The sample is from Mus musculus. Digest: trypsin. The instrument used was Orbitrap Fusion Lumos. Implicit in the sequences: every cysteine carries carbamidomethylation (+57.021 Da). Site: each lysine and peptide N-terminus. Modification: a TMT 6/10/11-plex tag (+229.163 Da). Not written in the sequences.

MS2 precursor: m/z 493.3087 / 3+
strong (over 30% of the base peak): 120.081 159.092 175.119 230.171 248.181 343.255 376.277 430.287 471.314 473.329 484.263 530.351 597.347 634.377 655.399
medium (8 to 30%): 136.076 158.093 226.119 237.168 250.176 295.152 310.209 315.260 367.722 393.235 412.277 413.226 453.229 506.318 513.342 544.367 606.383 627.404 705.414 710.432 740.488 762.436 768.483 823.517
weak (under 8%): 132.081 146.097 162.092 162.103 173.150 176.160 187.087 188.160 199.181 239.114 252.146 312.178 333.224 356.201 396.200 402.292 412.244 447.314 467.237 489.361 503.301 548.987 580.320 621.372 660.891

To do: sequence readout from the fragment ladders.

The precursor sits at m/z 493.3087 with charge 3+, so the neutral mass is 1476.904 Da.

Here is the y series, read from the C-terminus and starting from water plus a proton (19.018):
y1 175.119: +156.101 = R
y2 312.178: +137.059 = H
y3 413.226: +101.048 = T
y4 484.263: +71.037 = A
y5 597.347: +113.084 = L/I
y6 710.432: +113.085 = L/I
y7 823.517: +113.085 = L/I
Spacing between the final y ion and MH+: 654.39 = an unread stretch

The b-ion series, read from the N-terminus, with a start of 1.007 (one proton):
b1 343.255: +342.248 = L/I with the terminal +229.16
b2 430.287: +87.032 = S
b4 655.399: +225.112 = maybe P + Q; order not shown
b5 768.483: +113.084 = L/I

Putting the steps together: LS<225.112>LLLATHR. This is not a full sequence. Any L could be I.

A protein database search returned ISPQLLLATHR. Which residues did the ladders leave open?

225.112: PQ, 225.111 by calculation
The peptide's calculated mass is 1476.898 Da.

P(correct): 0.99
Peaks accounted for:
- y1-NH3, 158.09
- y1, 175.12
- intact tag, 230.17
- y2-NH3, 295.15
- y2, 312.18
- a1, 315.26
- b1, 343.26
- y3-NH3, 396.20
- a2, 402.29
- b2-H2O, 412.28
- y3, 413.23
- b2, 430.29
- y4-NH3, 467.24
- y4, 484.26
- y5-NH3, 580.32
- y5, 597.35
- a4, 627.40
- b4, 655.40
- y6, 710.43
- a5, 740.49
- b5, 768.48
- y7, 823.52